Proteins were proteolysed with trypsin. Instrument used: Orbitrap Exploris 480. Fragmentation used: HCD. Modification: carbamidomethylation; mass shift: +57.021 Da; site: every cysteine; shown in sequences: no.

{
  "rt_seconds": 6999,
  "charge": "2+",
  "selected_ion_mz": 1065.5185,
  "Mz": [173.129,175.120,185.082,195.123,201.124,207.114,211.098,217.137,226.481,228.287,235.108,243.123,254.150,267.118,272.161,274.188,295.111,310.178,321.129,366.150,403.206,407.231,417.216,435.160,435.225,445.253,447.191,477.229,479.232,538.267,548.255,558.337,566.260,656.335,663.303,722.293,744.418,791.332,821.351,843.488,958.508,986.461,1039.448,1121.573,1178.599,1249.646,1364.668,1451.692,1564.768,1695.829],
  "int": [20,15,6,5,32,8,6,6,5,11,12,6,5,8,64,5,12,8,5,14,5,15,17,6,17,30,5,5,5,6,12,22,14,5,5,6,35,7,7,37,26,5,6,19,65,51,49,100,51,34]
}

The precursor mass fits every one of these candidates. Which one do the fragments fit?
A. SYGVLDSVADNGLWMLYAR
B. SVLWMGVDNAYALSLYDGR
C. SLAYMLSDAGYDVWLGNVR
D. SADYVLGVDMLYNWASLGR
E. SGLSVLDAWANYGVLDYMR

Pick C, SLAYMLSDAGYDVWLGNVR. Match counts for b and y ions: 1 for A, 1 for B, 18 for C, 1 for D and 1 for E.

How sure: 99%
Annotation:
  1451.69 y13
  1178.60 y10
  272.16 b3
  1564.77 y14
  1249.65 y11
  1364.67 y12
  843.49 y7
  744.42 y6
  1695.83 y15
  201.12 b2
  445.25 y4
  958.51 y8
  558.34 y5
  173.13 a2
  1121.57 y9
  435.23 b4
  417.22 b4-H2O
  407.23 a4
  175.12 y1
  566.26 b5
  366.15 AYM internal
  548.26 b5-H2O
  295.11 YM internal
  235.11 AY internal
  207.11 AY-CO internal
  267.12 YM-CO internal
  447.19 MLSD internal
  479.23 LAYM internal
  274.19 y2
  254.15 b3-H2O